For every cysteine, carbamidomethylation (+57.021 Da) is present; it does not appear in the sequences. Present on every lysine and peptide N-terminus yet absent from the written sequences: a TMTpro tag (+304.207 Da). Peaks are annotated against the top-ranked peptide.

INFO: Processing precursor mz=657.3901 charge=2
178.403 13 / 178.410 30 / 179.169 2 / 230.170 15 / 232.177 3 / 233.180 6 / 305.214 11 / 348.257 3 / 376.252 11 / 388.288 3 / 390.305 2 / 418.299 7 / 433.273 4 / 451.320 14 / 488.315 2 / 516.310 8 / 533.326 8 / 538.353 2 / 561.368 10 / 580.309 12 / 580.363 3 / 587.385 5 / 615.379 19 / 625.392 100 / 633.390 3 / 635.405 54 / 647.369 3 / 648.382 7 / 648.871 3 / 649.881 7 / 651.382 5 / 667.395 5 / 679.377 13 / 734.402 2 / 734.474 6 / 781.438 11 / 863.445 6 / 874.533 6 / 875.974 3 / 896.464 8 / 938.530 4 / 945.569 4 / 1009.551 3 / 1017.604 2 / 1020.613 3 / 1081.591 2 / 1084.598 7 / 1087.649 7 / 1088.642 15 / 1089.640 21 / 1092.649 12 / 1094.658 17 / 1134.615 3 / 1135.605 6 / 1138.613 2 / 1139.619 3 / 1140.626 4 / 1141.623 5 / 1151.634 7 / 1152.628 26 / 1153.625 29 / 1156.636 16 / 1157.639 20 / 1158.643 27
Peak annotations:
451.320  y1 +K
538.353  y2 +S
635.405  y3 +P
734.474  y4 +V
938.530  y6 +GM(ox)
376.252  b1 +A
433.273  b2 +G
580.309  b3 +M(ox)
679.377  b4 +V
874.533  y6-CH4SO
516.310  b3-CH4SO
615.379  b4-CH4SO
348.257  a1
651.382  a4
625.392  prec-CH4SO++
648.382  prec-H2O++
305.214  cleaved tag
Peptide: AGM(ox)VPSK
P(correct): 0.99
Molecular formula: C45[13C]14H102N10[15N]4O16S | Theoretical neutral mass: 1312.7670 Da | Precursor mass error: -1.0 ppm | Explained intensity: 41% | Bond coverage: 6 of 6 | From protein: Mitochondrial antiviral-signaling protein (MAVS, Q7Z434) | Position in protein: 356-362

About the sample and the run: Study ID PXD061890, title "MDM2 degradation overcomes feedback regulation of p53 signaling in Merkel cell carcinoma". Organism: Homo sapiens. Protease: trypsin. Acquisition: HCD on Orbitrap Fusion Lumos.